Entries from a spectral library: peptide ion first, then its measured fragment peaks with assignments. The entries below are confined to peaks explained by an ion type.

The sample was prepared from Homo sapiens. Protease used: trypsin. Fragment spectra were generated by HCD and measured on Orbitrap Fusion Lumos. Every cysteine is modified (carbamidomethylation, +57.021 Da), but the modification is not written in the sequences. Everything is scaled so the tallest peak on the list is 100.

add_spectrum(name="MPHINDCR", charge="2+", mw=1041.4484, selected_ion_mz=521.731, ions=[(110.072, 40, "imm(H)"), (112.087, 4, "imm(R-NH3)"), (158.093, 6, "y1-NH3"), (175.120, 32, "y1"), (201.105, 7, "a2"), (335.152, 100, "y2"), (348.151, 9, "b3-H2O"), (366.161, 8, "b3"), (407.687, 91, "y6++"), (456.212, 28, "y7++"), (480.220, 24, "int. HIND"), (512.735, 5, "prec-H2O++"), (564.221, 42, "y4"), (677.304, 53, "y5"), (814.360, 31, "y6"), (911.422, 8, "y7")])
Match confidence: 0.99

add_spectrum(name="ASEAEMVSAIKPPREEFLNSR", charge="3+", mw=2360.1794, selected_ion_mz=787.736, ions=[(120.081, 6, "imm(F)"), (131.082, 9, "a2"), (141.066, 14, "b2-H2O"), (159.077, 19, "b2"), (173.093, 7, "int. EA-CO"), (175.120, 16, "y1"), (183.078, 6, "int. EA-H2O"), (199.072, 10, "int. SE-H2O"), (201.088, 19, "int. EA"), (217.082, 8, "int. SE"), (240.136, 5, "int. VSA-H2O"), (258.144, 4, "int. VSA"), (270.110, 42, "b3-H2O"), (288.120, 17, "b3"), (330.132, 9, "int. EAE"), (332.130, 10, "int. AEM"), (359.160, 14, "b4"), (417.165, 8, "int. SEAE"), (470.192, 6, "b5-H2O"), (488.200, 12, "b5"), (622.826, 45, "y10++"), (636.349, 9, "y5"), (686.872, 22, "y11++"), (743.421, 22, "y12++"), (778.932, 18, "y13++"), (779.439, 22, "y13++ isotope"), (822.452, 100, "y14++"), (871.985, 57, "y15++"), (928.997, 7, "y16-NH3++"), (937.509, 65, "y16++"), (993.520, 9, "b18++"), (1002.035, 48, "y17++"), (1037.546, 31, "y18++"), (1102.059, 9, "y19++"), (1227.614, 26, "y10-NH3")])
Match confidence: 0.99

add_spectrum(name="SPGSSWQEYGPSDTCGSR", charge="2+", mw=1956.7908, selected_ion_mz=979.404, ions=[(157.098, 24, "a2"), (175.119, 15, "y1"), (185.093, 15, "b2"), (242.113, 31, "b3"), (311.133, 20, "b4-H2O"), (580.258, 69, "y5"), (879.361, 44, "y8"), (936.390, 100, "y9"), (1099.448, 64, "y10"), (1228.500, 46, "y11"), (1356.554, 18, "y12")])
Match confidence: 0.99

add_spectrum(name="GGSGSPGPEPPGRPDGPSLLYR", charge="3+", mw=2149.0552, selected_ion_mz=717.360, ions=[(127.086, 4, "int. PG-CO"), (136.076, 3, "imm(Y)"), (145.061, 3, "int. GS"), (155.082, 10, "int. PG"), (174.087, 2, "a3"), (175.120, 12, "y1"), (184.073, 4, "b3-H2O"), (185.092, 3, "int. SP"), (199.108, 9, "int. PE-CO"), (202.084, 3, "b3"), (227.103, 7, "int. PE"), (241.095, 3, "b4-H2O"), (284.125, 5, "int. GPE"), (328.126, 11, "b5-H2O"), (346.137, 5, "b5"), (381.178, 10, "int. PGPE"), (615.837, 3, "y11++"), (620.319, 10, "int. PPGRPD"), (664.362, 9, "y12++"), (703.887, 5, "y13-H2O++"), (704.374, 11, "y13-NH3++"), (712.889, 100, "y13++"), (768.400, 6, "y14-H2O++"), (805.462, 34, "y7"), (825.942, 16, "y15++"), (854.447, 27, "y16++"), (894.463, 5, "y17-NH3++"), (902.974, 57, "y17++"), (946.501, 5, "y18++"), (1017.539, 6, "y9")])
Match confidence: 0.99

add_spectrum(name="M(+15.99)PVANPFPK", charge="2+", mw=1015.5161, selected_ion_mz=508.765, ions=[(120.082, 41, "imm(F)"), (129.103, 44, "y1-H2O"), (130.087, 6, "y1-NH3"), (147.114, 21, "y1"), (181.098, 23, "b2-CH4SO"), (217.103, 8, "a2"), (226.155, 16, "y2-H2O"), (244.167, 100, "y2"), (245.095, 12, "b2"), (268.166, 13, "int. PVA"), (280.166, 10, "b3-CH4SO"), (283.141, 12, "int. ANP"), (285.158, 6, "int. VAN"), (326.154, 6, "b3-H2O"), (344.165, 14, "b3"), (359.172, 14, "int. NPF"), (382.212, 31, "int. PVAN"), (430.208, 9, "int. ANPF"), (435.247, 15, "y8++"), (465.246, 22, "b5-CH4SO"), (476.769, 36, "prec-CH4SO++"), (479.261, 10, "int. PVANP"), (488.290, 35, "y4"), (499.760, 7, "prec-H2O++"), (529.251, 17, "b5"), (602.330, 11, "y5"), (626.331, 17, "int. PVANPF"), (673.369, 31, "y6"), (709.372, 25, "b7-CH4SO"), (772.439, 16, "y7"), (869.496, 24, "y8")])
Match confidence: 0.98